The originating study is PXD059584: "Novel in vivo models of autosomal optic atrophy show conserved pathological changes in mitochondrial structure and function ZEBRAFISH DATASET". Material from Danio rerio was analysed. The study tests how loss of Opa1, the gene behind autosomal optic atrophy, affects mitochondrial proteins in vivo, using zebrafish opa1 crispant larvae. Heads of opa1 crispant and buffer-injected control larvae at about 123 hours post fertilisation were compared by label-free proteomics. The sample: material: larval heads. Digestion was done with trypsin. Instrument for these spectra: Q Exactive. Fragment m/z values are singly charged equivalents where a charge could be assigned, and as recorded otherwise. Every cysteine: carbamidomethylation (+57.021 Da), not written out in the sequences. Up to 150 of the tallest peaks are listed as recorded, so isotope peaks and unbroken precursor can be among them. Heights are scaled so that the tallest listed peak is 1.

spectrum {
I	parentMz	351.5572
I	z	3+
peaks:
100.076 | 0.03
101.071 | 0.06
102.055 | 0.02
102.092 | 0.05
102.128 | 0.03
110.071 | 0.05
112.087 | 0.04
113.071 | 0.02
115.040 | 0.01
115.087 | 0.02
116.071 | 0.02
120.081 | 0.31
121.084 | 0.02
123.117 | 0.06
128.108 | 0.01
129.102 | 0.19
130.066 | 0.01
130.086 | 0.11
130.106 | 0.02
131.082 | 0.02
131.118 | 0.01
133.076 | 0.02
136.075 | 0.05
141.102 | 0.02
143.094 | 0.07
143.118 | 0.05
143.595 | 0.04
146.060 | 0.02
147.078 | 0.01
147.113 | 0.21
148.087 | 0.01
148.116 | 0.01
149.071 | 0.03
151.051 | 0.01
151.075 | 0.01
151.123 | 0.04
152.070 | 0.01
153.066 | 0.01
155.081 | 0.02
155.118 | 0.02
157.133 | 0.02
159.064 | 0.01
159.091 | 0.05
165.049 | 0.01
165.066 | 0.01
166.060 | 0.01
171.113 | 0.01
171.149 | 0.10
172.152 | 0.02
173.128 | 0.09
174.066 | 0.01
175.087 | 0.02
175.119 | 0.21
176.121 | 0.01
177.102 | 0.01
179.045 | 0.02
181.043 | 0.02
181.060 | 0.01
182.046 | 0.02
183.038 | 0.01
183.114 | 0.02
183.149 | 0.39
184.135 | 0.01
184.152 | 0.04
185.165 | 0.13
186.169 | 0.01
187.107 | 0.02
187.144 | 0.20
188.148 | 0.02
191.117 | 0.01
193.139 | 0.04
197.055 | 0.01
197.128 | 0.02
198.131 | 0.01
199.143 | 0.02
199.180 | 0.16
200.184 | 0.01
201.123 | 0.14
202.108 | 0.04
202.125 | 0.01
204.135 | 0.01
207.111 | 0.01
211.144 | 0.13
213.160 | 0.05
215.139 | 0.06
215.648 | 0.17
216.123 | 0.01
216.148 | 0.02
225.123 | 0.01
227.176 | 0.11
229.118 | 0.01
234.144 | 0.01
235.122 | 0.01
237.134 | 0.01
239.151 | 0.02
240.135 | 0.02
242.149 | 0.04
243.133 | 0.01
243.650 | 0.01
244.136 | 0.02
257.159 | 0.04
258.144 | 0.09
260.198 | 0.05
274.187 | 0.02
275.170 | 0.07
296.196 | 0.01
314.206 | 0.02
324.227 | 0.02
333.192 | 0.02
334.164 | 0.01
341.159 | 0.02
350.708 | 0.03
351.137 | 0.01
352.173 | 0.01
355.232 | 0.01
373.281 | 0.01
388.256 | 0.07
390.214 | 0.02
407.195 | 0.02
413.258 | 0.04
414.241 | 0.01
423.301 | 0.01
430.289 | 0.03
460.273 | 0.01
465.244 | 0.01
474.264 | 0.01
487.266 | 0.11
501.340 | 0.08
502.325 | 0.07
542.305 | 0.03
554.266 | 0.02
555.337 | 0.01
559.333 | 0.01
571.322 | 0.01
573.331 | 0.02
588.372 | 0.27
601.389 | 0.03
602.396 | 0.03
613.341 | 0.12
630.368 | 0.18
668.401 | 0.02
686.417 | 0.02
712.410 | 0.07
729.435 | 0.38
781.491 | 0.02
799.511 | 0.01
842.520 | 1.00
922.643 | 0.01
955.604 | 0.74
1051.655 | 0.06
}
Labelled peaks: 175.119 y1 +R; 430.289 y3 +VR; 215.648 y3 2+; 559.333 y4 +E; 630.368 y5 +A; 729.435 y6 +V; 842.520 y7 +L; 955.604 y8 +L; 211.144 b2 +PL; 324.227 b3 +L; 423.301 b4 +V; 413.258 y3-NH3; 542.305 y4-NH3; 613.341 y5-NH3; 712.410 y6-NH3; 183.149 a2; 143.118 internal VA-CO; 171.113 internal VA; 185.165 internal LV-CO; 199.180 internal LL-CO; 201.123 internal EV-CO; 213.160 internal LV; 227.176 internal LL; 229.118 internal EV; 102.055 immonium E; 112.087 immonium R-NH3; 176.121 y1 isotope; 184.152 a2 isotope; 186.169 internal LV-CO isotope; 200.184 internal LL-CO isotope; 202.125 internal EV-CO isotope; 216.148 y3 2+ isotope
Match: PLLVAEVRR
Confidence in the match: near certain
Modified residues: none | Molecular formula: C47H85N15O12 | Calculated monoisotopic mass: 1051.6502 Da | Bond coverage: 7 of 8 | Taxon: Danio rerio | Observed mass: 1051.650 Da | Stretches of unproven order: V7-R8